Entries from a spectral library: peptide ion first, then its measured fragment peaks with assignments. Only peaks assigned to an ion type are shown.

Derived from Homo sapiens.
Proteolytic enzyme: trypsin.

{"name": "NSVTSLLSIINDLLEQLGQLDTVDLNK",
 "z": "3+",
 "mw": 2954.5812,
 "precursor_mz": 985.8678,
 "ms2": [[129.1030, 8.0, "y1-H2O"], [147.1133, 5.0, "y1"], [174.0871, 6.6, "a2"], [186.0875, 4.7, "internal-GQ"], [201.1234, 10.3, "internal-VT"], [202.0823, 7.2, "b2"], [240.0978, 5.4, "internal-EQ-H2O"], [258.1087, 5.0, "internal-EQ"], [261.1566, 13.9, "y2"], [283.1411, 9.1, "b3-H2O"], [301.1514, 13.4, "b3"], [314.2088, 4.5, "internal-SLL"], [343.1615, 16.2, "internal-IND"], [371.1910, 5.5, "internal-LEQ"], [374.2394, 8.4, "y3"], [402.1971, 5.5, "b4"], [456.2491, 10.0, "internal-IIND"], [471.2217, 5.8, "b5-H2O"], [489.2673, 38.2, "y4"], [584.3013, 26.3, "b6-H2O"], [588.3325, 11.1, "y5"], [602.3168, 6.9, "b6"], [689.3834, 18.2, "y6"], [698.3646, 7.7, "b7-NH3"], [715.3951, 9.0, "b7"], [784.4177, 18.2, "b8-H2O"], [802.4299, 6.9, "b8"], [804.4124, 32.4, "y7"], [897.5028, 9.2, "b9-H2O"], [898.5052, 9.8, "b9-NH3"], [915.5100, 4.7, "b9"], [917.5025, 29.3, "y8"], [1084.5691, 13.8, "y10-H2O"], [1102.5732, 100.0, "y10"], [1215.6558, 13.0, "y11"], [1257.6731, 5.6, "b12"], [1326.7048, 6.7, "y12-NH3"], [1343.7061, 14.8, "y12"], [1472.7600, 25.7, "y13"]]}
Probability correct: 0.99